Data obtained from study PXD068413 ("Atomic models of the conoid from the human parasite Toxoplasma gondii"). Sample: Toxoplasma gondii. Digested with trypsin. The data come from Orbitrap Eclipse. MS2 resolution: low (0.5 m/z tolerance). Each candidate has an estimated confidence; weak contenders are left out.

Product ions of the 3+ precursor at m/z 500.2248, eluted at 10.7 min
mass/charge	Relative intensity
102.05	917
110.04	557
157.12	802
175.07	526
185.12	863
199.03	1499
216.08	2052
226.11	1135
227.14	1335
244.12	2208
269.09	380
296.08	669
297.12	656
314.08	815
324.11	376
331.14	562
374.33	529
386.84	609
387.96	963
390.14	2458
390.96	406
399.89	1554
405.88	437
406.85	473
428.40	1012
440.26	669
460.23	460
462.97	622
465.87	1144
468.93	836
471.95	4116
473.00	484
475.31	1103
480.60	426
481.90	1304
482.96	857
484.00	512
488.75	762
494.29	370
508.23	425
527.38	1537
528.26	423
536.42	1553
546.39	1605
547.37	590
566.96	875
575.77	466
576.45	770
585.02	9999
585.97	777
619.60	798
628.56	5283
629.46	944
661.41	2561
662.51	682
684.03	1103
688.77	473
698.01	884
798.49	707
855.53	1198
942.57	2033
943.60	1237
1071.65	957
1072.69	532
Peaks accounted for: imm(H) = 110.04, y1 = 175.07, b2-H2O = 226.11, b2-NH3 = 227.14, b2 = 244.12, b3 = 331.14, y3 = 374.33, y7++ = 399.89, y8++ or b4 = 428.40, y9++ = 471.95, y4 = 475.31, y10-H2O++ = 527.38, y10++ = 536.42, y5 = 546.39, y5 isotope = 547.37, y11++ = 585.02, y12++ = 628.56, y6 = 661.41, y6 isotope = 662.51, y13-H2O++ = 684.03, y7 = 798.49, y8 = 855.53, y9 = 942.57, y9 isotope = 943.60, y10 = 1071.65, y10 isotope = 1072.69
Top candidate: NESPESGHDATAQR - 99%
Modified residues: none; Explained intensity: 61%; Cleavages seen: 11 of 13; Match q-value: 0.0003; Species: Toxoplasma gondii; Neutral mass: 1497.653 Da; Order taken from the database: N1-E2, A12-Q13